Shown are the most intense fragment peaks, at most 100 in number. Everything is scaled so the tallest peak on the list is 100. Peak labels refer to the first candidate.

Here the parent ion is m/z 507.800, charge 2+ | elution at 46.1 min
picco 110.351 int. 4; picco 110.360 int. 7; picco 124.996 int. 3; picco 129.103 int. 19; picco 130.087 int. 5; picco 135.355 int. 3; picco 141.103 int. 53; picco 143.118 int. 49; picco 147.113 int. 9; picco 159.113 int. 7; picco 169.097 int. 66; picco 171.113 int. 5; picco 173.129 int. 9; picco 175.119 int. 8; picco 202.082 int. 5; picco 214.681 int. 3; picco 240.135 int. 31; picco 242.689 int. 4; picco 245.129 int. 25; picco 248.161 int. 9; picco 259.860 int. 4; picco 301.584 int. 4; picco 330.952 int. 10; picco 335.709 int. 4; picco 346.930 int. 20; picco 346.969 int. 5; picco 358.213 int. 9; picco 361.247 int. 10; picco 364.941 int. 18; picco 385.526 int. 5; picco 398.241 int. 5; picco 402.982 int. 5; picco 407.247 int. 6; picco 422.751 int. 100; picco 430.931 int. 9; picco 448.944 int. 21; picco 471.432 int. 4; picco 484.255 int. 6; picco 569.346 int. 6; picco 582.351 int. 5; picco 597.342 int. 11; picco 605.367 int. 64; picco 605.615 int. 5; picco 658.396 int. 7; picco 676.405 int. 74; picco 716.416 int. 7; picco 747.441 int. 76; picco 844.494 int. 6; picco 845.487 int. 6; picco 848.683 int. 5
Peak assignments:
m/z 147.11: y1 +K
m/z 248.16: y2 +T
m/z 361.25: y3 +L
m/z 605.37: y5 +PF
m/z 676.41: y6 +A
m/z 747.44: y7 +A
m/z 844.49: y8 +P
m/z 422.75: y8 2+
m/z 171.11: b2 +GL
m/z 129.10: y1-H2O
m/z 130.09: y1-NH3
m/z 658.40: y6-H2O
m/z 143.12: a2
m/z 141.10: int(PA-CO)
m/z 169.10: int(PA)
m/z 240.14: int(PAA)
m/z 245.13: int(PF)
m/z 358.21: int(PFL)
m/z 484.26: int(PAAPF)
m/z 597.34: int(PAAPFL)
Interpretation: GLPAAPFLTK
Certainty: 90%
Chemical formula: C49H79N11O12; Protein: Ataxin-1 (ATXN1, P54253); Protein positions: 751-760; Species: Homo sapiens; Observed mass: 1013.585 Da

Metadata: The sample was obtained from Homo sapiens. Precursor fragmentation: HCD.